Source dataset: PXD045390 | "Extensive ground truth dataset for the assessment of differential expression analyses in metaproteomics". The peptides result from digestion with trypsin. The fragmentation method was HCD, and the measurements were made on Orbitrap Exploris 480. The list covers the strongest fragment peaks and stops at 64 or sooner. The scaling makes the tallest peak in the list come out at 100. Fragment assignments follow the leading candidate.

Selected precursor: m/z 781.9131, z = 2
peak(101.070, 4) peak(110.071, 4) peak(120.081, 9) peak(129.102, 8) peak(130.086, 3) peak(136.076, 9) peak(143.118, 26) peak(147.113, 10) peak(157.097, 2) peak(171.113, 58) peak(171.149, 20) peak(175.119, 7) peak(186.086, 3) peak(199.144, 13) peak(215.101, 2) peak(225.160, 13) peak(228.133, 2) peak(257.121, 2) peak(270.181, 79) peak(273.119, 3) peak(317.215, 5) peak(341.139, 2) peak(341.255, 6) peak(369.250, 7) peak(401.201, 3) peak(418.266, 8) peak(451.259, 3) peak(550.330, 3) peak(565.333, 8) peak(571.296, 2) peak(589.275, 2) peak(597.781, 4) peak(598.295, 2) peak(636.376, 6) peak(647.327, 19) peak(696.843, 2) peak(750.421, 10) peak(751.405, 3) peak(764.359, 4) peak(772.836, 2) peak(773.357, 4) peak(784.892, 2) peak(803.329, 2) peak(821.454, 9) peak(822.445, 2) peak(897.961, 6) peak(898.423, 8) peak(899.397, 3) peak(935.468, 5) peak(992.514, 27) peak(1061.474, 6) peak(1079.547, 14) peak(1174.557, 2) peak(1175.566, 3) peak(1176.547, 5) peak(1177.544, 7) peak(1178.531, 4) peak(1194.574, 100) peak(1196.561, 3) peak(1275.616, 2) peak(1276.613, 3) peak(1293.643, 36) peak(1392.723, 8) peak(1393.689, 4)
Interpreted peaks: 147.113 y1+ +K, 317.215 y3+ +GL, 418.266 y4+ +T, 565.333 y5+ +F, 636.376 y6+ +A, 750.421 y7+ +N, 821.454 y8+ +A, 992.514 y10+ +GN, 1079.547 y11+ +S, 1194.574 y12+ +N(+0.98), 1293.643 y13+ +V, 647.327 y13++, 1392.723 y14+ +V, 171.113 b2+ +AV, 270.181 b3+ +V, 369.250 b4+ +V, 129.102 y1-H2O+, 130.086 y1-NH3+, 1177.544 y12-NH3+, 589.275 y12-NH3++, 1276.613 y13-NH3+, 143.118 a2+, 341.255 a4+, 171.149 internal-VV-CO, 186.086 internal-NA, 199.144 internal-VV, 215.101 internal-VN(+0.98), 401.201 internal-VVN(+0.98)S, 120.081 immonium F
Sequences that fit:
- AVVVN(+0.98)SGNANAFTGLK (high, 99%)
Mods: deamidation on N5 | Error: +1.0 ppm | Intensity explained: 79% | Bonds covered: 12 of 15 | Residues whose order the peaks leave open: A1-V2, G7-N8, G14-L15